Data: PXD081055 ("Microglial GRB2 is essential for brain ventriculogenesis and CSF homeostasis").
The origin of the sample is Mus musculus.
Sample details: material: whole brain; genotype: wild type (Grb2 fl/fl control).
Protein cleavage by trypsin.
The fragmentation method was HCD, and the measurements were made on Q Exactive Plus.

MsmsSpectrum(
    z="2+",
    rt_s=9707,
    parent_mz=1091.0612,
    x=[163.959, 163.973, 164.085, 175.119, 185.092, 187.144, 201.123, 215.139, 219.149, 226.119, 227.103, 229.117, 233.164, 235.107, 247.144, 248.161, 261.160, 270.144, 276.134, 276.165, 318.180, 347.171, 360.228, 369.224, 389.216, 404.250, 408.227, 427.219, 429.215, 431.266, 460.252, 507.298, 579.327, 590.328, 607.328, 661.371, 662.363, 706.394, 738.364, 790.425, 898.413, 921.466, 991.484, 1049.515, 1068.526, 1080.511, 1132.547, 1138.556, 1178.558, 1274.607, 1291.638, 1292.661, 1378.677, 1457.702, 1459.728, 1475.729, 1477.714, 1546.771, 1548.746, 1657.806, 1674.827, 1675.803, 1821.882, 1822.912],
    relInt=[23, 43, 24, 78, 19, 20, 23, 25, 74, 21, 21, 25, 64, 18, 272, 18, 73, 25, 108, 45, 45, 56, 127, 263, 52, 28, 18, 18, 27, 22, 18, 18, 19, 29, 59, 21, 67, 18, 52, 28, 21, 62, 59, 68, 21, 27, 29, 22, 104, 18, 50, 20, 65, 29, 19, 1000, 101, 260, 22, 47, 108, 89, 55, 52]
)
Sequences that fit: {"VFLFQAPSLEQMQSWITR": "99%"}
Molecular formula: C101H153N25O27S | Calculated monoisotopic mass: 2180.1088 Da | Error: -0.5 ppm | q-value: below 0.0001 | Order not shown by the fragments: V1-F2, S14-I16
Explained peaks:
  175.119 y1
  276.165 y2
  662.363 y5
  790.425 y6
  921.466 y7
  1049.515 y8
  1178.558 y9
  1291.638 y10
  1378.677 y11
  1475.729 y12
  738.364 y12²⁺
  1546.771 y13
  1674.827 y14
  1821.882 y15
  247.144 b2
  360.228 b3
  507.298 b4
  706.394 b6
  1274.607 y10-NH3
  1457.702 y12-H2O
  1657.806 y14-NH3
  219.149 a2
  185.092 internal-PS
  187.144 internal-IT-CO
  201.123 internal-SL
  215.139 internal-IT
  233.164 internal-FL-CO
  261.160 internal-FL
  276.134 internal-FQ
  347.171 internal-FQA
  389.216 internal-LFQ
  408.227 internal-FLF
  427.219 internal-PSLE